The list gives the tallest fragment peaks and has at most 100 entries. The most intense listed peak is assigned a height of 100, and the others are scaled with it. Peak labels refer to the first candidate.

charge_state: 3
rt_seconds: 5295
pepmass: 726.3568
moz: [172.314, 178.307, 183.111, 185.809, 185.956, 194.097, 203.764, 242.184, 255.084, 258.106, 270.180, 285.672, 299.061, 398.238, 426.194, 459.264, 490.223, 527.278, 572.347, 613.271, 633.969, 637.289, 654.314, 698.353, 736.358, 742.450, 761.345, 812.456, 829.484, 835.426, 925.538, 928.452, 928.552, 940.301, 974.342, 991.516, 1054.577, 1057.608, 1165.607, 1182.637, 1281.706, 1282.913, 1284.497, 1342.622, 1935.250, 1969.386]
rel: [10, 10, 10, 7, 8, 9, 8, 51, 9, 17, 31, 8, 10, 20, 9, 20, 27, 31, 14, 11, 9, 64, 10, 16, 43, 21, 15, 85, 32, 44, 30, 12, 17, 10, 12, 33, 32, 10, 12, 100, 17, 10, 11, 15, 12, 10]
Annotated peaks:
ion	m/z
y5	637.289
y7	835.426
y6	736.358
y9	991.516
y4	490.223
b13	1342.622
b7	761.345
int. PDNV	426.194
Match: GM(ox)SLNLEPDNVGVVVFGND(cam)K - less likely, 35%
Observed mass: 2176.049 Da

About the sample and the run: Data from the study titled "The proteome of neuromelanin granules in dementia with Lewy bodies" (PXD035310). organism=Homo sapiens. Proteins were proteolysed with trypsin. Acquired on Orbitrap Fusion Lumos with HCD.